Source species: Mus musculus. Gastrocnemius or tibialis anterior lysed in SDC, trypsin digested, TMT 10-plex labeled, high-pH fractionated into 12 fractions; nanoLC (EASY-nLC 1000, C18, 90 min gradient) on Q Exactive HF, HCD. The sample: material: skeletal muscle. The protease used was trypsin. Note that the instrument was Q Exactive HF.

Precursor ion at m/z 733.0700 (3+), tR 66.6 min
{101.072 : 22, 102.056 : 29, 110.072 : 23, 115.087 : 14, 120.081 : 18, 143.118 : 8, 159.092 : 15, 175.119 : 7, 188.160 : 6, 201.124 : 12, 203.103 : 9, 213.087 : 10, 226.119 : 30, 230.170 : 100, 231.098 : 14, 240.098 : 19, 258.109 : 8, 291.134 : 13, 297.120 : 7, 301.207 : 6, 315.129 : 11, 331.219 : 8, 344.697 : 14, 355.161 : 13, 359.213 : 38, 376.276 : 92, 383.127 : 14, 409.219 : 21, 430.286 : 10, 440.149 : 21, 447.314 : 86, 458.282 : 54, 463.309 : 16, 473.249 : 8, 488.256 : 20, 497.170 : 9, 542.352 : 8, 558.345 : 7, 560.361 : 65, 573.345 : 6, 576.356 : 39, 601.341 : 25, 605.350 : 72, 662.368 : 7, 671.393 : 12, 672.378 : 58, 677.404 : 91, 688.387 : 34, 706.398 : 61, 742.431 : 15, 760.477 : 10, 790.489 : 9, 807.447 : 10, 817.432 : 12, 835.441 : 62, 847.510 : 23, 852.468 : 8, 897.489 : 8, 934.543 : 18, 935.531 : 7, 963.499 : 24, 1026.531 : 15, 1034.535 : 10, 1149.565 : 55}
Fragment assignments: imm(Q) (101.072) | imm(E) (102.056) | imm(W) (159.092) | intact tag (230.170) | a(1) (331.219) | internal PQE (355.161) | b(1) (359.213) | y(1) (376.276) | y(2) (463.309) | b(2) (488.256) | y(3)-H2O (542.352) | y(3) (560.361) | a(3) (573.345) | b(3) (601.341) | b(4) (672.378) | y(5) (760.477) | b(6) (897.489) | b(7) (1026.531)
Peptide call: (tmt)-EELAPQEPQWSLPSK(tmt)
Assignment confidence: 99%
PTMs: a TMT 6/10/11-plex tag on the N-terminus and a TMT 6/10/11-plex tag on K15; Theoretical neutral mass: 2196.1832 Da; Precursor mass error: +2.2 ppm; Cleavages seen: 10 of 14; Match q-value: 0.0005; Taxon: Mus musculus; Precursor neutral mass: 2196.188 Da
Apparently also in the isolation window: (tmt)-EVFTEQADLSGITEAK(tmt), charge 3, m/z 732.73; its peaks: y(2) (447.314) | b(2) (458.282) | y(3) (576.356) | b(3) (605.350) | y(4) (677.404) | b(4) (706.398) | y(5) (790.489) | b(5) (835.441) | y(6) (847.510) | y(7) (934.543) | b(6) (963.499) | b(7) (1034.535) | b(8) (1149.565)